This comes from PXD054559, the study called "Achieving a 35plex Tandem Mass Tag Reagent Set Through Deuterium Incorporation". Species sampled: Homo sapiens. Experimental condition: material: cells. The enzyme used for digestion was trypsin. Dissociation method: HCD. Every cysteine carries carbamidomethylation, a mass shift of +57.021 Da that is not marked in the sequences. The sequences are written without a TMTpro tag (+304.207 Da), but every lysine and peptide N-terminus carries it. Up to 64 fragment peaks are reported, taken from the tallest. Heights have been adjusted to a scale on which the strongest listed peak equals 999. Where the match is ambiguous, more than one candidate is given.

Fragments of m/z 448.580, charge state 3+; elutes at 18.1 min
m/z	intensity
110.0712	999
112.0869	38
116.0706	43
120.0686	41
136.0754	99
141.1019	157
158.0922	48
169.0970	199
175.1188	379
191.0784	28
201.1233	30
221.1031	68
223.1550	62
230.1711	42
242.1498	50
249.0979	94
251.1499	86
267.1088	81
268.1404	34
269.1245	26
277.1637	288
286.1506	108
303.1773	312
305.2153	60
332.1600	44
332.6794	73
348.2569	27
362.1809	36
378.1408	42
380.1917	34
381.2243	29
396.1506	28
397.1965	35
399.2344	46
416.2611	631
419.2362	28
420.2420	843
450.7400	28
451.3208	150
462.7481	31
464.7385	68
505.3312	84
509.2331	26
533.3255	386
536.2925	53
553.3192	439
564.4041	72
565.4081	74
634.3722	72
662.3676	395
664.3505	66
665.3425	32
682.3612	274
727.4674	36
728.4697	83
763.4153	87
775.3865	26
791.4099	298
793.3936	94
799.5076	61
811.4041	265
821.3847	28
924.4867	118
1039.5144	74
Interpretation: DIEEHLQR (near certain)
Chemical formula: C51[13C]7H95N15[15N]2O19; Monoisotopic mass: 1342.7166 Da; Cleavages seen: 7 of 7; Protein match: E3 ubiquitin-protein ligase CHIP (STUB1, Q9UNE7); Protein positions: 256-263; Species: Homo sapiens; Observed mass: 1342.718 Da; Residues the ladder does not order: none
Marked peaks:
110.0712	999	imm. H
112.0869	38	imm. R-17
116.0706	43	?
120.0686	41	?
136.0754	99	?
141.1019	157	?
158.0922	48	y(1)-17
169.0970	199	?
175.1188	379	y(1)
191.0784	28	?
201.1233	30	?
221.1031	68	?
223.1550	62	int HL-28
230.1711	42	?
242.1498	50	int LQ
249.0979	94	int EH-18
251.1499	86	int HL
267.1088	81	int EH
268.1404	34	?
269.1245	26	?
277.1637	288	y(4)^2
286.1506	108	y(2)-17
303.1773	312	y(2)
305.2153	60	tag ion
332.1600	44	?
332.6794	73	y(5)-18^2
348.2569	27	?
362.1809	36	int EHL-18
378.1408	42	int EEH-18
380.1917	34	int EHL
381.2243	29	?
396.1506	28	int EEH
397.1965	35	y(6)-18^2
399.2344	46	y(3)-17
416.2611	631	y(3)
419.2362	28	?
420.2420	843	b(1)
450.7400	28	?
451.3208	150	?
462.7481	31	y(7)^2
464.7385	68	b(5)^2
505.3312	84	a(2)
509.2331	26	int IEEH
533.3255	386	b(2)
536.2925	53	y(4)-17
553.3192	439	y(4)
564.4041	72	?
565.4081	74	?
634.3722	72	a(3)
662.3676	395	b(3)
664.3505	66	y(5)-18
665.3425	32	y(5)-17
682.3612	274	y(5)
727.4674	36	?
728.4697	83	?
763.4153	87	a(4)
775.3865	26	?
791.4099	298	b(4)
793.3936	94	y(6)-18
799.5076	61	?
811.4041	265	y(6)
821.3847	28	?
924.4867	118	y(7)
1039.5144	74	?